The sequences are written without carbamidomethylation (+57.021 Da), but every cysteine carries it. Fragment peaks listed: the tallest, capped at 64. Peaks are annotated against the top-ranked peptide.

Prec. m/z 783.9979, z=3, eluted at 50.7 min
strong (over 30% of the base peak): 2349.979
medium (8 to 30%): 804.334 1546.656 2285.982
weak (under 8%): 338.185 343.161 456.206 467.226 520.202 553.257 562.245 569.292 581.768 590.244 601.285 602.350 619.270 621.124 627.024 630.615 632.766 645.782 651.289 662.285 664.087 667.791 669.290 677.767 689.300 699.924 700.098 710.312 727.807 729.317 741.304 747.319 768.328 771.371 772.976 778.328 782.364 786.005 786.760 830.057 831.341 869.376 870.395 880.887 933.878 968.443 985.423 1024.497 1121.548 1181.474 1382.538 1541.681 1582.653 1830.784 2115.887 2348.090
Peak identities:
- y2, 338.185
- y3, 467.226
- y5, 768.328
- y6, 869.376
- y7, 968.443
- y8 2+, 553.257
- y9 2+, 581.768
- y11 2+, 667.791
- y13, 1546.656
- y14 2+, 831.341
- y15 2+, 880.887
- y18, 2115.887
- b5, 590.244
- b6, 689.300
- b7, 804.334
- b13, 1382.538
- b14 2+, 741.304
- b15, 1582.653
- a5, 562.245
- p-NH3 3+, 778.328
- p, 2349.979
Candidate peptides:
* M[+15.9949]SFHAVDPDGDGHVTWDEYR | 99%
Molecular formula: C102H140N28O35S
Calculated mass: 2348.9757 Da
Mass error: -1.6 ppm
Share of listed intensity explained: 68%
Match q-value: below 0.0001
Observed mass: 2348.972 Da
Residues the ladder does not order: M1-S2, F3-A5, P8-D9, G10-D11, W16-D17, Y19-R20

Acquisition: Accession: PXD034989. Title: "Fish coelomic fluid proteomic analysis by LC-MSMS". The study characterises the proteome of rainbow trout coelomic fluid and looks for proteins that explain why salmonid eggs stay viable after ovulation. Coelomic fluid from three salmonid species was compared with ovarian fluid from non-salmonid fishes. Rainbow trout coelomic fluid was also fractionated by gel filtration and anion exchange, and the fractions that preserved egg viability were analysed. Peptides were produced with trypsin as the protease. Instrument | timsTOF Pro.